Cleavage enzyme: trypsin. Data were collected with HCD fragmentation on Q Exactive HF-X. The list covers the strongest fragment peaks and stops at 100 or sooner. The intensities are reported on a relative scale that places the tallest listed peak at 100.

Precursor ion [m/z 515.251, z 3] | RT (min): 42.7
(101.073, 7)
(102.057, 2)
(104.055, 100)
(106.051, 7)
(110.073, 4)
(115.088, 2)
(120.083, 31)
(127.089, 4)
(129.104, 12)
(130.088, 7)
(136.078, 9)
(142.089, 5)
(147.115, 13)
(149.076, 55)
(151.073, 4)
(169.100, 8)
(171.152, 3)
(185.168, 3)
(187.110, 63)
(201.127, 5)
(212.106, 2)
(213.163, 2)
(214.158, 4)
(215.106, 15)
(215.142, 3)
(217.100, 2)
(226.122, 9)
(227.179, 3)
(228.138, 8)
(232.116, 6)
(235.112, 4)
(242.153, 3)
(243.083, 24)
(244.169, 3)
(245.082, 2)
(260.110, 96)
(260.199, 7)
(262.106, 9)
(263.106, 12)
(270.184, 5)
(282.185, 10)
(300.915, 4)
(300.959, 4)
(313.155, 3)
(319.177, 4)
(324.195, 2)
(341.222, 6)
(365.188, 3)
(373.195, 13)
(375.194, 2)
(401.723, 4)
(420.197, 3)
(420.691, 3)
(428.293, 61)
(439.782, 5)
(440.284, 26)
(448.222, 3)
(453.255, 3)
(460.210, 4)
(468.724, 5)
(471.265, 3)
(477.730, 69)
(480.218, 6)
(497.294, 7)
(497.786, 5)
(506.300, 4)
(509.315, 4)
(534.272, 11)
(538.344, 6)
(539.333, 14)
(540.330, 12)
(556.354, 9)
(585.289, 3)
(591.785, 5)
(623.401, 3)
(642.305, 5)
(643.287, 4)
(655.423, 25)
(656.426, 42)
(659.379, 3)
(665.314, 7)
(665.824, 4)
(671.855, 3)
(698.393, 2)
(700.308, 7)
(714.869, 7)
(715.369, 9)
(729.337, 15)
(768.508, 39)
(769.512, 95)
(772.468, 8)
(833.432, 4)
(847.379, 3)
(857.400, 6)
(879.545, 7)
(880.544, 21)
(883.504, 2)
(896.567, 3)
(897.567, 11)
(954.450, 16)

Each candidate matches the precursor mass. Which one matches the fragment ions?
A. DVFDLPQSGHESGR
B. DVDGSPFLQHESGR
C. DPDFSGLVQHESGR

Selected: A, DVFDLPQSGHESGR. A count of matched b and y ions gives 10 for A, 4 for B and 2 for C.

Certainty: 99%
Assignments:
| m/z | ion |
|---|---|
| 101.07 | immonium Q |
| 102.06 | immonium E |
| 110.07 | immonium H |
| 120.08 | immonium F |
| 187.11 | a2+ |
| 215.11 | b2+ |
| 313.16 | int(PQS) |
| 319.18 | y3+ |
| 420.20 | y8-H2O++ |
| 420.69 | y8-NH3++ |
| 448.22 | y4+ |
| 468.72 | y9-H2O++ |
| 477.73 | y9++ |
| 534.27 | y10++ |
| 591.79 | y11++ |
| 642.31 | y6+ |
| 729.34 | y7+ |
| 857.40 | y8+ |
| 954.45 | y9+ |
Likely interfering peptide: MQIVQPALK, charge 2, m/z 514.31; its peaks: y1+ 147.12, b2+ 260.11, y2+ 260.20, b3+ 373.20, y4+ 428.29, y5+ 556.35, y6+ 655.42, y7+ 768.51, y8+ 896.57